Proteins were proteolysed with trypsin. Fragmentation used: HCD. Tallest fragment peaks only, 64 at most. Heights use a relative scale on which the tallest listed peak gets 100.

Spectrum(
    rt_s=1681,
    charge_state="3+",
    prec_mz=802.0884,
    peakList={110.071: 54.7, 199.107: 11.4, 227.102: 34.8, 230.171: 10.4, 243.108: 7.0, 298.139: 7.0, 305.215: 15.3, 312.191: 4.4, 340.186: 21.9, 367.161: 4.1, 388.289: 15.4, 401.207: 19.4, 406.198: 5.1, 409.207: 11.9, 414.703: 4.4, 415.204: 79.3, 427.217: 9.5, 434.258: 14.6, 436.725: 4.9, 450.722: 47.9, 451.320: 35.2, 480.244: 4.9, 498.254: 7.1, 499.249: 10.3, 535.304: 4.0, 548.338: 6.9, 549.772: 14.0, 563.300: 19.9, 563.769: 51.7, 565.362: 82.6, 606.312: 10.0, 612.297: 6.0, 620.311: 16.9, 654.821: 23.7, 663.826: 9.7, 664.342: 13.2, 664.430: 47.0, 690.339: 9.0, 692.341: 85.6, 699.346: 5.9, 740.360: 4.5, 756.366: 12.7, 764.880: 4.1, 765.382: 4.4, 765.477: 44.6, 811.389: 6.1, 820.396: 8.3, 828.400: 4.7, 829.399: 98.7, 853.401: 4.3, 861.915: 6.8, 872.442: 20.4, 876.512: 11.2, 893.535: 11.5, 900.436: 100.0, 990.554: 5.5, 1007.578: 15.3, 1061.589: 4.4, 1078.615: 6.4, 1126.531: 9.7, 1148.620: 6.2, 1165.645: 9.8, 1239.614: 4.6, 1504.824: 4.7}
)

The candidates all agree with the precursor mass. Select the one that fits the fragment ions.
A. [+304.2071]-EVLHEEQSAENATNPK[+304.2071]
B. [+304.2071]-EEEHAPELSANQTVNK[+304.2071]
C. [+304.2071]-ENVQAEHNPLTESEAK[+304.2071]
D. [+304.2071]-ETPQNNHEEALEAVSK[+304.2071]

B, peptide [+304.2071]-EEEHAPELSANQTVNK[+304.2071].

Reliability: 0.99
Peak annotations: 110.071 (immonium H), 199.107 (int. PE-CO), 227.102 (int. PE), 243.108 (int. NQ), 298.139 (int. APE), 305.215 (intact tag), 340.186 (int. PEL), 406.198 (b_4-H2O^2+), 415.204 (b_4^2+), 427.217 (int. PELS), 434.258 (b_1), 450.722 (b_5^2+), 451.320 (y_1), 498.254 (int. PELSA), 499.249 (b_6^2+), 535.304 (a_2), 548.338 (y_2-NH3), 563.300 (b_2), 563.769 (b_7^2+), 565.362 (y_2), 612.297 (int. PELSAN), 620.311 (b_8^2+), 654.821 (b_9-H2O^2+), 663.826 (b_9^2+), 664.342 (a_3), 664.430 (y_3), 690.339 (b_10-H2O^2+), 692.341 (b_3), 699.346 (b_10^2+), 756.366 (b_11^2+), 765.477 (y_4), 811.389 (b_4-H2O), 820.396 (b_12^2+), 829.399 (b_4), 861.915 (b_13-H2O^2+), 872.442 (a_5), 876.512 (y_5-NH3), 893.535 (y_5), 900.436 (b_5), 990.554 (y_6-NH3), 1007.578 (y_6), 1061.589 (y_7-NH3), 1078.615 (y_7), 1126.531 (b_7), 1148.620 (y_8-NH3), 1165.645 (y_8), 1239.614 (b_8), 1504.824 (y_11)